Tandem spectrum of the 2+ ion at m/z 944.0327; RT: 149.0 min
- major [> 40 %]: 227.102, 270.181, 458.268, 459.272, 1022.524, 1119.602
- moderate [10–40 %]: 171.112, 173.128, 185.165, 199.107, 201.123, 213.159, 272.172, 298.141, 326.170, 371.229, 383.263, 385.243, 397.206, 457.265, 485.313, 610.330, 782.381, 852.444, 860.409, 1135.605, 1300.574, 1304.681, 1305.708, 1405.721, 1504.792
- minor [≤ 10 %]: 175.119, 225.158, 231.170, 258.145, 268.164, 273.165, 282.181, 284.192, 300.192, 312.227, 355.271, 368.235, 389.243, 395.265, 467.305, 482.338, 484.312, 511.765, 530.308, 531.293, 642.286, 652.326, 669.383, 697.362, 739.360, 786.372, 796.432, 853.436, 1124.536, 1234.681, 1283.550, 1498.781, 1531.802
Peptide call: AVVIVTGQPGILSGGYDLK
Certainty: 0.99
Lower-ranked matches: -
Monoisotopic mass: 1886.0513 Da; Intensity explained: 30%; Bond coverage: 9 of 18; Source protein: Probable enoyl-CoA hydratase/isomerase (PA1748, Q9I2Y9); Protein positions: 46-64; Observed mass: 1886.051 Da; Residues the ladder does not order: A1-V2, G7-Q8, P9-I11, G14-K19
Annotated peaks: 171.112 b2; 258.145 int(VTG); 268.164 int(PGI); 270.181 b3; 312.227 int(VVI); 355.271 a4; 371.229 int(IVTG); 383.263 b4; 652.326 y6; 739.360 y7; 852.444 y8; 1119.602 y11; 1304.681 y13; 1405.721 y14; 1504.792 y15
Another precursor seems to contribute: QRIPDGDAQGFDPEAVLPEVAQPEPR/3 at m/z 944.47, with 175.119 y1; 272.172 y2; 610.330 b5; 697.362 y6; 782.381 b7; 796.432 y7; 1022.524 y9; 1135.605 y10; 1234.681 y11; 1305.708 y12; 1531.802 y14

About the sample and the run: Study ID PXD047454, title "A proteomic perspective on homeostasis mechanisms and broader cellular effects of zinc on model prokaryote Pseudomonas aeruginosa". Sample organism: Pseudomonas aeruginosa PAO1. Sample details: material: cells; medium: M9 minimal medium; time: 16 h (mid-log phase). Proteolytic enzyme: trypsin. Instrument used: Q Exactive.